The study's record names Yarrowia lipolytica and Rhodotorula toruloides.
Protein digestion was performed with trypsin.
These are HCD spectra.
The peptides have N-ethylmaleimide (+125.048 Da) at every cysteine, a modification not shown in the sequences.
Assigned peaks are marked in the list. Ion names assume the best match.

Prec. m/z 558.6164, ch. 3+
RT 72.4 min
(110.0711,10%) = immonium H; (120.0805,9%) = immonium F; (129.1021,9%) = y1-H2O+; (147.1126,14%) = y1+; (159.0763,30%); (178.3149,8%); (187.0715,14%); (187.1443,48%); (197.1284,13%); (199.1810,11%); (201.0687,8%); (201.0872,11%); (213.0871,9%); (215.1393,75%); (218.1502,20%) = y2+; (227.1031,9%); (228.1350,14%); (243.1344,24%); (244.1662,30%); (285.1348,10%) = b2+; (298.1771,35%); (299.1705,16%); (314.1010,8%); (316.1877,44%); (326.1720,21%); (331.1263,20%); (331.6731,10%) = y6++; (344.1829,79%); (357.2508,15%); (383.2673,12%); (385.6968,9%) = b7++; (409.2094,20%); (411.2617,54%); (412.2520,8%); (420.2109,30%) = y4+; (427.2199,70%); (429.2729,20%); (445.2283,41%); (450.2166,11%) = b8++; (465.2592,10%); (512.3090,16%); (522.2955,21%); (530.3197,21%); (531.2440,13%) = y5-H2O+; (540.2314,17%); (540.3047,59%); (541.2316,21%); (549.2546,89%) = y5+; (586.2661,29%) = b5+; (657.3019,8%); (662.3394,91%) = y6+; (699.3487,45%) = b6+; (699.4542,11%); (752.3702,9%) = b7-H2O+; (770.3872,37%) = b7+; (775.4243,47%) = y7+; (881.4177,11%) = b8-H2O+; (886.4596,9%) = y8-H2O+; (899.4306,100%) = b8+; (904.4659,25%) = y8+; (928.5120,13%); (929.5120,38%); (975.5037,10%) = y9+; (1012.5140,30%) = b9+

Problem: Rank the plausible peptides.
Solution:
1. FHTEALAELLESDAK	secure

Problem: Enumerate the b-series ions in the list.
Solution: b2, b5, b6, b7, b8 and b9.

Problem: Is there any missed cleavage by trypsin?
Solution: Count: 0.

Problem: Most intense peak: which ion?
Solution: The annotation at m/z 899.4306 is b8+, which stands for the first 8 residues (FHTEALAE), charge 1+.

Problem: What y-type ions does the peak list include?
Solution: y1, y2, y4, y5, y6, y7, y8 and y9.